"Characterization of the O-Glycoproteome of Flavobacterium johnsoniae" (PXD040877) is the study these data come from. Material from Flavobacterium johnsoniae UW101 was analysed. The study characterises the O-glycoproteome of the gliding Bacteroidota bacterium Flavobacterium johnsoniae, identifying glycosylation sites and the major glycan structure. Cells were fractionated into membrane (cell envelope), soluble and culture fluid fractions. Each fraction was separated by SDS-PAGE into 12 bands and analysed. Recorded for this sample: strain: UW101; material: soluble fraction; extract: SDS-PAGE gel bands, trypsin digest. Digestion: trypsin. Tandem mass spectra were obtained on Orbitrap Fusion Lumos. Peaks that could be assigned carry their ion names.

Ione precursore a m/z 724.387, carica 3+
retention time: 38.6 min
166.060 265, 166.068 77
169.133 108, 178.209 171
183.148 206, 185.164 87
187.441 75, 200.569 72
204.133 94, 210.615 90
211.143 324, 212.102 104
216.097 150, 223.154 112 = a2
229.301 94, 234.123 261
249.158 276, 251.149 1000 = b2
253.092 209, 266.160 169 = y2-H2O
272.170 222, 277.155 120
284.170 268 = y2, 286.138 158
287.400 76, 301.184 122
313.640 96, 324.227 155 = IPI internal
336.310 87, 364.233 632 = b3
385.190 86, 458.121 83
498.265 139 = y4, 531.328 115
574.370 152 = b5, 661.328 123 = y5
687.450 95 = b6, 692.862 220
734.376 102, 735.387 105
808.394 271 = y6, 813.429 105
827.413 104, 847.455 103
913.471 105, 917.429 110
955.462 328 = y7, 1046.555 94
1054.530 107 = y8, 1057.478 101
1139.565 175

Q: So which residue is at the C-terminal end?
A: That is lysine (K).

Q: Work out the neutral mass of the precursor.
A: With 1.00728 as the proton mass, (m/z − 1.00728) × 3 = 2170.139 Da.

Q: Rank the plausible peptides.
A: IHIPIITNSQVFFYVDHK, near certain, 99%

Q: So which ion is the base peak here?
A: At m/z 251.149 the ion is b2, which denotes the first 2 residues (IH), charge 1+.

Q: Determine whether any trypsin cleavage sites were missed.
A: The peptide contains none.

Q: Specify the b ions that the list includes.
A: b2, b3, b5 and b6.